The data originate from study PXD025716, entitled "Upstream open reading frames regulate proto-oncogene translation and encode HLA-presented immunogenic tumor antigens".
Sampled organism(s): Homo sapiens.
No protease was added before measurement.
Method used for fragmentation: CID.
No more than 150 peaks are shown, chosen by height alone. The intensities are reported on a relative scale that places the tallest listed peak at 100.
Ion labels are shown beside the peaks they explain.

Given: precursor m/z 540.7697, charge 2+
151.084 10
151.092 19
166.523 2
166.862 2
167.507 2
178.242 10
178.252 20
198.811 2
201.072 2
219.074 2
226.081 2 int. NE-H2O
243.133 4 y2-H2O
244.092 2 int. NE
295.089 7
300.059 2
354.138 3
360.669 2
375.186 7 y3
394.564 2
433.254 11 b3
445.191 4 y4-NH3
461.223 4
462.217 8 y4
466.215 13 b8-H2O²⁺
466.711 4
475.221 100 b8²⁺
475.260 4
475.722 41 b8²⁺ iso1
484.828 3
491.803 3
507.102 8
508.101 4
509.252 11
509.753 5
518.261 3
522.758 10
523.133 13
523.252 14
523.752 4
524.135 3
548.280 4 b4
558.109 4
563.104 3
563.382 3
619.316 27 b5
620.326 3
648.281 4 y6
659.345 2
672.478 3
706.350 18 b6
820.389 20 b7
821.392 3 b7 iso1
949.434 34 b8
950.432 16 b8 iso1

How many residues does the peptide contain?
Residue count: 9.

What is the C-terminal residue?
The residue is leucine or isoleucine (L/I).

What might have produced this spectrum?
RYLDASNEL, probability 99%

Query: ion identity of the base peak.
That peak, m/z 475.221, is b8²⁺: the first 8 residues (RYLDASNE), charge 2+.

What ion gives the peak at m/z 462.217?
Peak at m/z 462.217, assigned y4: the last 4 residues (SNEL), charge 1+.

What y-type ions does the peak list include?
y3, y4 and y6.

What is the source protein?
Serine/threonine-protein kinase Nek4 (NEK4, P51957), residues 389 to 397.